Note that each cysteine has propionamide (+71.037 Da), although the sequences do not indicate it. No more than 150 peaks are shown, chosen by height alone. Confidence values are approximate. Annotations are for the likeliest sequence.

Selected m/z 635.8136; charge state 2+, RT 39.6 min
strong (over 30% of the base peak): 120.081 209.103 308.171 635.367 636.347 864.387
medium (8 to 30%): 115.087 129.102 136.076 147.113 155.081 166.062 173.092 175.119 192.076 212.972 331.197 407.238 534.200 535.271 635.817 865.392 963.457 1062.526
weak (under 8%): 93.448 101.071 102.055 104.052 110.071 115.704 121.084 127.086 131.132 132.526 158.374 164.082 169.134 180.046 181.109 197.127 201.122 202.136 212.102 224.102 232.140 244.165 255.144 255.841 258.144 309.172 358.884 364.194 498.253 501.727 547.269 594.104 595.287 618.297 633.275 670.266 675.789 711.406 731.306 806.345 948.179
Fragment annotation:
110.071	imm. H
120.081	imm. F
121.084	imm. F+i
129.102	y1-18
147.113	y1
169.134	VP-28 internal
181.109	a2
197.127	VP internal
209.103	b2
308.171	b3
309.172	b3+i
331.197	y3
407.238	b4
534.200	PCFD internal
635.817	prec(2+)
864.387	y7
865.392	y7+i
963.457	y8
1062.526	y9
Ranked matches:
* AHVVPCFDPSK - secure
Mods: only the fixed ones
Calculated mass: 1269.6176 Da
Order not shown by the fragments: A1-H2, P5-D8, P9-S10

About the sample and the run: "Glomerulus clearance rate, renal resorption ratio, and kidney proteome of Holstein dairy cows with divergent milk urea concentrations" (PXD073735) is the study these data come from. Species sampled: Bos taurus. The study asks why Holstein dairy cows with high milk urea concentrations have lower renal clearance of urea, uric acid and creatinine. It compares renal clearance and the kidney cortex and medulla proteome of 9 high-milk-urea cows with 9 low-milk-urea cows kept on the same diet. For digestion, trypsin was used. Which instrument? Q Exactive HF.